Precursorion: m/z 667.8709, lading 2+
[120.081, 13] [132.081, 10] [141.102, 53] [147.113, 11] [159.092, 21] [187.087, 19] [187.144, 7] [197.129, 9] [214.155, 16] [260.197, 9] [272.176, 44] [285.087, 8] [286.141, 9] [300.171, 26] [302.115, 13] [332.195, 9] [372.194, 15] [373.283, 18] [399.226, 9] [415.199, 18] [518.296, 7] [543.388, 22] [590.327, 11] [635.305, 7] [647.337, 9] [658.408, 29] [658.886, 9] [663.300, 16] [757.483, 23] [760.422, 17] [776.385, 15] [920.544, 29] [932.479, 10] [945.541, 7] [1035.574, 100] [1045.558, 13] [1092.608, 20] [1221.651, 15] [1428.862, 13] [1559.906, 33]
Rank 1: LWDYVDGILIK [very high]
Mods: none | Calculated monoisotopic mass: 1333.7282 Da | Matched intensity: 54% | Backbone bonds with an ion: 9 of 10 | From protein: WD repeat-containing protein 75 (Wdr75, Q3U821) | Taxon: Mus musculus | Measured neutral mass: 1333.727 Da | Order taken from the database: G7-I8
Marked peaks: y1 (147.113) | imm. W (159.092) | y2 (260.197) | a2 (272.176) | int(DGI) (286.141) | b2 (300.171) | int(WD) (302.115) | y3 (373.283) | int(DGIL) (399.226) | b3 (415.199) | y9(2+) (518.296) | y5 (543.388) | y6 (658.408) | y7 (757.483) | y8 (920.544) | y9 (1035.574) | y10 (1221.651)

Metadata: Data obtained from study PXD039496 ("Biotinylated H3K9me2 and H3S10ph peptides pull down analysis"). Organism(s): Mus musculus. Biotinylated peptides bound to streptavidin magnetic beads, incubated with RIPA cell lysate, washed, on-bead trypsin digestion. Experimental condition: strain: EGFP-SSC cell line; material: spermatogonial stem cell lysate; treatment: H3S10ph peptide bait; time: 48 h differentiation co-culture; extract: biotin-streptavidin peptide pull-down, on-bead digest. Enzyme used for proteolysis: trypsin. The data come from Orbitrap Fusion Lumos. Note that fragments of known charge are reported as if singly charged.